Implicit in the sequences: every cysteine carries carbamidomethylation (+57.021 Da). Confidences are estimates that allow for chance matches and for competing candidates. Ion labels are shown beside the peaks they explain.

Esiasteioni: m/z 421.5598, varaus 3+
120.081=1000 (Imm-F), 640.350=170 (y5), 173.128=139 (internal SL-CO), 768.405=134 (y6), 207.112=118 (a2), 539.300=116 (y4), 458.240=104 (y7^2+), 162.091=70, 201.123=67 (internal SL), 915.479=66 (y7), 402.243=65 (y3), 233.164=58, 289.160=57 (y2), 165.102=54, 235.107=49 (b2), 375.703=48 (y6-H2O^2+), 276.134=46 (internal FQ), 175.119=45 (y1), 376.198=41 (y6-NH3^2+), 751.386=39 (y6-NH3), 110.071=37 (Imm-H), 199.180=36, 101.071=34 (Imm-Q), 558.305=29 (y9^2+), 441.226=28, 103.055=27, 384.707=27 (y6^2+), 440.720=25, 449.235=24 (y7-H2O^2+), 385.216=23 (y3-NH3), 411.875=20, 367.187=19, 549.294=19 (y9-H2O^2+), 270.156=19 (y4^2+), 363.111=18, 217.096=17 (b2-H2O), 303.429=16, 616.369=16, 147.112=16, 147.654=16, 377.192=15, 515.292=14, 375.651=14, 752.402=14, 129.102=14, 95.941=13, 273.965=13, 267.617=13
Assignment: FSLFQTHLNR 0.99
Mods: none; Monoisotopic mass: 1261.6568 Da; Precursor mass error: +0.6 ppm; Bonds covered: 9 of 9; Neutral mass: 1261.658 Da; Order not shown by the fragments: none

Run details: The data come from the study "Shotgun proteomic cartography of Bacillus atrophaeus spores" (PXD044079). The material is from Bacillus atrophaeus ATCC 9372. The proteins underwent trypsin digestion. Instrument used: Q Exactive HF.